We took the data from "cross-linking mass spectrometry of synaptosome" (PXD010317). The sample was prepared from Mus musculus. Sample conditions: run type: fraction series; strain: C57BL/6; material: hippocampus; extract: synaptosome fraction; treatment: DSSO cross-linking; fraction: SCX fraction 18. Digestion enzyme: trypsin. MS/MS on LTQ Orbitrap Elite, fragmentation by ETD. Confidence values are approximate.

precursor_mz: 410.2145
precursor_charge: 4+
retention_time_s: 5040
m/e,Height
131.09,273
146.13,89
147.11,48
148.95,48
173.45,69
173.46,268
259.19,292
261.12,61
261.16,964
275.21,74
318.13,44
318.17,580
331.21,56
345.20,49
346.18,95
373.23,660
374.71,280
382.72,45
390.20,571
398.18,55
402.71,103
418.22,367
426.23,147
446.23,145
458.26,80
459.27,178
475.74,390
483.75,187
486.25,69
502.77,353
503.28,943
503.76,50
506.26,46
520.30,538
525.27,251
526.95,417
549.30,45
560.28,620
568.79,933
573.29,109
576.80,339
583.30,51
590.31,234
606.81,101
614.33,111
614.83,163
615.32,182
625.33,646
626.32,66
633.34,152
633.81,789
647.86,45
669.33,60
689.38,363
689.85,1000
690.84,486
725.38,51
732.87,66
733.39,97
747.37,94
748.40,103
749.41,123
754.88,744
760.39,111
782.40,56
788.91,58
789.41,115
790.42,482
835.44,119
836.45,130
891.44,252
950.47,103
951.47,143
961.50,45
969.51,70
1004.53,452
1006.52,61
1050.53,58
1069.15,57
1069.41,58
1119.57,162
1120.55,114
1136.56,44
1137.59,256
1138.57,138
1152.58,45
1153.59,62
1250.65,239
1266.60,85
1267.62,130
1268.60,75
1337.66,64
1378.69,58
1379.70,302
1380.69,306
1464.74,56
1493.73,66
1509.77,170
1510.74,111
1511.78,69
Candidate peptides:
#1 KDEISVDSLDFNKK [confident]
Modified residues: none; Precursor error: -1.2 ppm; Matched intensity: 69%; Cleavages seen: 13 of 13
Marked peaks:
ion	m/z
z12(2+)	689.85
c2	261.16
c4	503.28
z10(2+)	568.79
c11(2+)	633.81
c13(2+)	754.88
z3	373.23
z11(2+)	625.33
c10(2+)	560.28
z5(2+)	318.17
c3	390.20
z4	520.30
c12(2+)	690.84
c9	1004.53
z8(2+)	475.74
z7(2+)	418.22
c6	689.38
c9(2+)	502.77
z12+1 M+1	1380.69
z12+1	1379.70
z2	259.19
z6(2+)	374.71
z1	131.09
c8	891.44
z9(2+)	525.27
c5	590.31
c8(2+)	446.23
z7+1	836.45
z6+1	749.41
z7	835.44
c7(2+)	402.71
z8	950.47
z13(2+)	747.37
c1	146.13
y2	275.21
z13	1493.73
z12	1378.69
c6(2+)	345.20
y1	147.11
z10	1136.56